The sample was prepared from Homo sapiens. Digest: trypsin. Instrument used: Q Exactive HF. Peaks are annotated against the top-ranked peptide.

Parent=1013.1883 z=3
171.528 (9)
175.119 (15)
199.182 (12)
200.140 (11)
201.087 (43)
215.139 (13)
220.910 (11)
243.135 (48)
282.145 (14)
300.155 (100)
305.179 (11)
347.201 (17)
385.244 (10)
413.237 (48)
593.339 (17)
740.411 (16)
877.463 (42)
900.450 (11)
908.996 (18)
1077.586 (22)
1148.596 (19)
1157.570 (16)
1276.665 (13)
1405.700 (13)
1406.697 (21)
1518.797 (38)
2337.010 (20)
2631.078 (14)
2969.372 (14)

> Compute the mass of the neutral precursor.
With 1.00728 as the proton mass, (m/z − 1.00728) × 3 = 3036.543 Da.

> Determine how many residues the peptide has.
Peptide length = 27 residues.

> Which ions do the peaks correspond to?
y1 +R: 175.12
y3 +TA: 347.20
y5 +FV: 593.34
y6 +F: 740.41
y7 +H: 877.46
y9 +SL: 1077.59
y11 +QA: 1276.67
y12 +E: 1405.70
y13 +L: 1518.80
y16++ +GQL: 909.00
b2 +EA: 201.09
b3 +V: 300.16
b4 +L: 413.24
b3-H2O: 282.15
a4: 385.24
int LE-CO: 215.14
int LE: 243.14
y12 13C: 1406.70

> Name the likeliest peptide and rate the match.
  EAVLIQAGEYM(ox)GQLLEQASLHFFVTAR [almost certain]

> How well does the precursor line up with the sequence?
Since the calculated m/z is 1013.1866, the error works out to +1.7 ppm.

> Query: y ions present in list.
y1, y3, y5, y6, y7, y9, y11, y12, y13 and y16.

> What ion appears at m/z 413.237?
That's b4 at m/z 413.237, in other words the first 4 residues (EAVL), charge 1+.

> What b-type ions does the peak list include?
b2, b3 and b4.